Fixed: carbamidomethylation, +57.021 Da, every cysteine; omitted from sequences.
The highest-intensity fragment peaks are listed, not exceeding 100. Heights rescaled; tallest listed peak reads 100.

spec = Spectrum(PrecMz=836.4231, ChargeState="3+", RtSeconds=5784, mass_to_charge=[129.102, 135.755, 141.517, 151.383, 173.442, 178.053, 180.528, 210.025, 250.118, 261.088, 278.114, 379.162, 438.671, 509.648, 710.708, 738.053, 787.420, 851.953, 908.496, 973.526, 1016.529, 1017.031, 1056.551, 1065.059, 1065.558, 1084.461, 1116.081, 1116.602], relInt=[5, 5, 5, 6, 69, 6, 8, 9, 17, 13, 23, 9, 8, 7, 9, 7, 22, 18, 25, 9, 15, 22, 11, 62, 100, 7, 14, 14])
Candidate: NYTPSELEGNAVVSYSRPTGIPR
Confidence: 90%
Formula: C109H171N31O37; Share of listed intensity explained: 64%; Bond coverage: 6 of 22; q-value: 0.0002; Protein: Bardet-Biedl syndrome 9 (Bbs9, F6XSQ3); Position in protein: 77-99; Taxon: Mus musculus
Peaks accounted for: 787.420 = y15 2+, 851.953 = y16 2+, 908.496 = y17 2+, 1016.529 = y19 2+, 1065.059 = y20 2+, 278.114 = b2, 379.162 = b3, 1056.551 = y20-NH3 2+, 261.088 = b2-NH3, 250.118 = a2, 1017.031 = y19 2+ isotope, 1065.558 = y20 2+ isotope

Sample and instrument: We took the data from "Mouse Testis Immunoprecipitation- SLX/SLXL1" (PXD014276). The sample material stems from Mus musculus. Sample conditions: material: testis lysate; treatment: SLX/SLXL1 antibody immunoprecipitation. Protease used: trypsin. Acquired with HCD fragmentation.